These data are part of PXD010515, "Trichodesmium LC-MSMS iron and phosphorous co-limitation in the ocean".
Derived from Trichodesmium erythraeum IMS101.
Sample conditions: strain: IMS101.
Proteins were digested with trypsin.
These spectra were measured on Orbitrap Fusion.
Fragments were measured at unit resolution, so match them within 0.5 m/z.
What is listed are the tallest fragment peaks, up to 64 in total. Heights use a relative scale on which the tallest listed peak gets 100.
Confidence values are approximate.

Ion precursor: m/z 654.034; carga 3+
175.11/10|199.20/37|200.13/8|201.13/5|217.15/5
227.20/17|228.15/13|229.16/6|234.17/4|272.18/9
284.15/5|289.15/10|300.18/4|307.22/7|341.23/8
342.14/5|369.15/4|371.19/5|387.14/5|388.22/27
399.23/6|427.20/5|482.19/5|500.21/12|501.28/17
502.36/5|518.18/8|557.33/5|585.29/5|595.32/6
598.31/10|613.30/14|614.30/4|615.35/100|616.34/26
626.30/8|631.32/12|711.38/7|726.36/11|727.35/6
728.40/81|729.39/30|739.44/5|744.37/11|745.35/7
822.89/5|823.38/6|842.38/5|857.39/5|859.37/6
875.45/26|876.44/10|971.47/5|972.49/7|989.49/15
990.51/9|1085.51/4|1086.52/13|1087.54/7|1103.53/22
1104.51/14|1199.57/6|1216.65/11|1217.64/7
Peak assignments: y(1) +R = 175.11; y(2) +N = 289.15; y(3) +V = 388.22; y(4) +I = 501.28; y(5) +N = 615.35; y(6) +I = 728.40; y(7) +F = 875.45; y(8) +N = 989.49; y(9) +N = 1103.53; y(10) +L = 1216.65; b(2) +II = 227.20; b(6) = 631.32; b(7) +L = 744.37; b(9) +LN = 971.47; b(10) +N = 1085.51; y(2)-NH3 = 272.18; y(3)-NH3 = 371.19; y(5)-NH3 = 598.31; y(6)-NH3 = 711.38; y(8)-NH3 = 972.49; y(9)-NH3 = 1086.52; y(10)-NH3 = 1199.57; b(6)-H2O = 613.30; b(7)-H2O = 726.36; a(2) = 199.20; a(3) = 300.18; y(4) isotope = 502.36; b(6)-H2O isotope = 614.30; y(5) isotope = 616.34; b(7)-H2O isotope = 727.35; y(6) isotope = 729.39; b(7) isotope = 745.35; y(7) isotope = 876.44; y(8) isotope = 990.51; y(9)-NH3 isotope = 1087.54; y(9) isotope = 1104.51; y(10) isotope = 1217.64
Match: IITDTSLLNNFINIVNR [secure]
Formula: C87H146N24O27
Calculated mass: 1959.0789 Da
Share of listed intensity explained: 79%
Bonds covered: 12 of 16
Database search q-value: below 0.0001
Source protein: peptidylprolyl isomerase (Tery_2704, Q111D1)
Position in protein: 198-214
Taxon: Trichodesmium erythraeum
Observed mass: 1959.080 Da
Residues whose order the peaks leave open: T3-S6